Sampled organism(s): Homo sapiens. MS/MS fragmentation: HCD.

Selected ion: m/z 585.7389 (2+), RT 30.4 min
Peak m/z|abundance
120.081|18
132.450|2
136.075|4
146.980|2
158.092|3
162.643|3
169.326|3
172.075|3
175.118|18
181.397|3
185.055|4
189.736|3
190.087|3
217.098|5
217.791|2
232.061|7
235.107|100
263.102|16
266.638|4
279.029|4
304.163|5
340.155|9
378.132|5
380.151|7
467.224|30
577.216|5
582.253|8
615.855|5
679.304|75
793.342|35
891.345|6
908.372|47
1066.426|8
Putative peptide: DFDNPDYER (0.99)
Modified residues: none | Theoretical neutral mass: 1169.4625 Da | Organism: Homo sapiens | Neutral mass: 1169.463 Da | Order not fixed by the main ion series: D1-F2
Identified fragments: 175.118: y1 | 304.163: y2 | 467.224: y3 | 582.253: y4 | 679.304: y5 | 340.155: y5^2 | 793.342: y6 | 908.372: y7 | 263.102: b2 | 378.132: b3 | 158.092: y1-NH3 | 891.345: y7-NH3 | 235.107: a2 | 577.216: precursor-NH3^2 | 120.081: Imm-F | 136.075: Imm-Y